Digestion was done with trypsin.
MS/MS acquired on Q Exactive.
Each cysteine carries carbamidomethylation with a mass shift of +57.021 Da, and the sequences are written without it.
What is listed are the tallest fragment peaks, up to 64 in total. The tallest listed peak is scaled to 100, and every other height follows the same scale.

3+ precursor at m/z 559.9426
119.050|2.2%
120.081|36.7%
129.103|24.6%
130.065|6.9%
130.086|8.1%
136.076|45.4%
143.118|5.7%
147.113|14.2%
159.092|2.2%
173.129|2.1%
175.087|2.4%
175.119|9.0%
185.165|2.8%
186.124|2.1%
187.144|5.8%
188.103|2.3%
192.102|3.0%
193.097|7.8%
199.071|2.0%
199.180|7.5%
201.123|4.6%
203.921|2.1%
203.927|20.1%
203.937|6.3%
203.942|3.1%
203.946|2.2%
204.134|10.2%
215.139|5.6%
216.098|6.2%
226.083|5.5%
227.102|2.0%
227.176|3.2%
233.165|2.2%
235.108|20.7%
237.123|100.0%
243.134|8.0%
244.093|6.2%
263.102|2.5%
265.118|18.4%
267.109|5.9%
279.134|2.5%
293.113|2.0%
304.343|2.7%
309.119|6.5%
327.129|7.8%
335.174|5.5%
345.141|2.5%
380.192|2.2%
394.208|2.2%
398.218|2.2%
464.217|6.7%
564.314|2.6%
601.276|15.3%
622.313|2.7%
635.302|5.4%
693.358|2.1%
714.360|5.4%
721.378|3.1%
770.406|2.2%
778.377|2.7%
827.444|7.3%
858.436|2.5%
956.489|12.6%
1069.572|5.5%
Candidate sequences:
1. TYENTLELIHEMGK	0.99
Modified residues: none
Formula: C73H116N18O25S
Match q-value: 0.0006
Neutral mass: 1676.806 Da
Labelled peaks:
m/z 147.11: y1
m/z 204.13: y2
m/z 335.17: y3
m/z 464.22: y4
m/z 601.28: y5
m/z 714.36: y6
m/z 827.44: y7
m/z 956.49: y8
m/z 1069.57: y9
m/z 265.12: b2
m/z 129.10: y1-H2O
m/z 130.09: y1-NH3
m/z 186.12: y2-H2O
m/z 237.12: a2
m/z 187.14: TL-CO internal
m/z 188.10: NT-CO internal
m/z 199.18: LI-CO internal
m/z 215.14: TL internal
m/z 216.10: NT internal
m/z 226.08: EN-H2O internal
m/z 227.18: LI internal
m/z 243.13: LE internal
m/z 244.09: EN internal
m/z 267.11: HE internal
m/z 293.11: YE internal
m/z 327.13: ENT-H2O internal
m/z 345.14: ENT internal
m/z 380.19: IHE internal
m/z 136.08: immonium Y